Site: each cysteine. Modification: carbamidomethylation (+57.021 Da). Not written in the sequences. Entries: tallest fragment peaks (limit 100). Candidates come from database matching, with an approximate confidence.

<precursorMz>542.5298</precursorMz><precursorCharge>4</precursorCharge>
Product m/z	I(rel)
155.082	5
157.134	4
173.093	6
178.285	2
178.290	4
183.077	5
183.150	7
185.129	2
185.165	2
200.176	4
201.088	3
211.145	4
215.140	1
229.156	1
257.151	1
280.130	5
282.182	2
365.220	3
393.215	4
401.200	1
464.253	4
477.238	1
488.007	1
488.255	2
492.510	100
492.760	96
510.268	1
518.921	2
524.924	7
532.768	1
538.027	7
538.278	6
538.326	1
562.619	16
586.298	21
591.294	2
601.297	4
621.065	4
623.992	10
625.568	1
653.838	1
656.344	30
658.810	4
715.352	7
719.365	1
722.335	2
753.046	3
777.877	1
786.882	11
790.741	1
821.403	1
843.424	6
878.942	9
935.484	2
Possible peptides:
* EAPLAIE(me)LDHDKVMNMQAK (probable)
PTMs: methylation on E7; Formula: C93H155N25O30S2; Theoretical neutral mass: 2166.0813 Da; Intensity explained: 91%; Bonds covered: 13 of 18; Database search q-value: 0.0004; Protein's organism: Escherichia coli; Precursor neutral mass: 2166.090 Da
Labelled peaks: 492.51 y17^4+, 492.76 y17^4+ M+1, 656.34 y17^3+, 586.30 y15^3+, 562.62 y14^3+, 786.88 y13^2+, 623.99 y16^3+, 878.94 y15^2+, 183.15 PL-CO internal, 538.03 precursor-H2O^4+, 524.92 y13^3+, 715.35 y12^2+, 843.42 y14^2+, 538.28 precursor-NH3^4+, 173.09 a2, 280.13 b3-H2O, 183.08 b2-H2O, 157.13 LA-CO internal, 393.22 b4-H2O, 464.25 b5-H2O, 658.81 y11^2+, 601.30 y10^2+, 211.15 PL internal, 201.09 b2, 282.18 APL internal, 722.34 y6, 185.13 LA internal, 935.48 y16^2+, 591.29 y5, 401.20 y10^3+, 777.88 y13-H2O^2+, 821.40 y7, 532.77 y9^2+, 477.24 y12^3+, 538.33 PLAIE(me) internal, 257.15 IE(me) internal, 229.16 IE(me)-CO internal, 510.27 y18^4+

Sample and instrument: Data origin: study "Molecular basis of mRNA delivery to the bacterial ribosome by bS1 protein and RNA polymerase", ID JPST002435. Sample organism: Escherichia coli. Recorded for this sample: fraction: peptide SEC fraction 8. Digestion of the proteins employed trypsin. Fragmentation: HCD; instrument: Orbitrap Fusion Lumos.